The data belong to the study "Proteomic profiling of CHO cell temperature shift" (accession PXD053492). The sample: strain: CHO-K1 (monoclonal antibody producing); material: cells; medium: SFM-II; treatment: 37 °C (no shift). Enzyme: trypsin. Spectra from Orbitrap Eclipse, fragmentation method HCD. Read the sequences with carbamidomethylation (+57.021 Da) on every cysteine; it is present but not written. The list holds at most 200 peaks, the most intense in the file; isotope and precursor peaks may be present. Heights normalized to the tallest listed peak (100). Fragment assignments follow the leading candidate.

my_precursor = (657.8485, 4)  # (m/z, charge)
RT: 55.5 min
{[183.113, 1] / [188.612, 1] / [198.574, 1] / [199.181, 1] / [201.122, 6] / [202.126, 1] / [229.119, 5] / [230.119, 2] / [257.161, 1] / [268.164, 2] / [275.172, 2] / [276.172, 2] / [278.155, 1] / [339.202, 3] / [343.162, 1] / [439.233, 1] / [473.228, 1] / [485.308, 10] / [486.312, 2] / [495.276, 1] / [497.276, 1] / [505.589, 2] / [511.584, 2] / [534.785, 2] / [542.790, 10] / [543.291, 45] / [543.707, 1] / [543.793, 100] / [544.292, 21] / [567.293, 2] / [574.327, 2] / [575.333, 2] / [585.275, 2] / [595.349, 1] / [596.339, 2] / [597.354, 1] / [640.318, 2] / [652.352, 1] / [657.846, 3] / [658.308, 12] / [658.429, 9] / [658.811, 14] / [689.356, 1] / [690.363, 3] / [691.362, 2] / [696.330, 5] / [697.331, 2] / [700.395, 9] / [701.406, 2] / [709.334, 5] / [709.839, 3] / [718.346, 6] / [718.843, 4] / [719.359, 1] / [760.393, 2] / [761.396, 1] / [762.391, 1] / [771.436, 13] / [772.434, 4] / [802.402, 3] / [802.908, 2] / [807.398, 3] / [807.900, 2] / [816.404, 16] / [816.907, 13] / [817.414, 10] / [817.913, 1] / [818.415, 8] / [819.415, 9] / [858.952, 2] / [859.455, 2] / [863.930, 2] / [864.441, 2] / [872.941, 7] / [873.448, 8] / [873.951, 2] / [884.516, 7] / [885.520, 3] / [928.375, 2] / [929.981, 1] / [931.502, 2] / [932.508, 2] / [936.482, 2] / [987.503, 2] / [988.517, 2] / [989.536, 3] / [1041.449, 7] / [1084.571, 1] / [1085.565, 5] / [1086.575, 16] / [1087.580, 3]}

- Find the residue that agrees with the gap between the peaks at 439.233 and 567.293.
  Between the peaks lies a gap of 128.060, matching glutamine (Q), for which the residue mass is 128.059.

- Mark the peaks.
  275.172 y2 +QK, 485.308 y4 +PI, 700.395 y6 +SQ, 771.436 y7 +A, 884.516 y8 +L, 597.354 y11++ +PVI, 574.327 y17+++, 439.233 b4, 567.293 b5 +Q, 696.330 b6 +E, 718.346 b14++, 511.584 b15+++ +P, 816.404 b16++ +V, 872.941 b17++ +I, 257.161 y2-H2O, 596.339 y5-NH3, 1086.575 y21-H2O++, 709.334 b14-H2O++, 807.398 b16-H2O++, 863.930 b17-H2O++, 339.202 int. QPI, 343.162 int. PASS, 486.312 y4 M+1, 697.331 b6 M+1, 709.839 b14-H2O++ M+1, 718.843 b14++ M+1, 772.434 y7 M+1, 807.900 b16-H2O++ M+1, 816.907 b16++ M+1, 817.414 b16++ M+2, 817.913 b16++ M+3, 873.448 b17++ M+1, 873.951 b17++ M+2, 885.520 y8 M+1

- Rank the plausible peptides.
  TTVHQEPDGKPASSPVILASQPIQK
Certainty: high, 90%
Other possibilities: nothing close

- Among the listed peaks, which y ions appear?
  y2, y4, y6, y7, y8, y11 and y17.

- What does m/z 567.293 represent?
  Peak m/z 567.293 -> b5: the first 5 residues (TTVHQ), charge 1+.

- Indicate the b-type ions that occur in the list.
  b4, b5, b6, b14, b15, b16 and b17.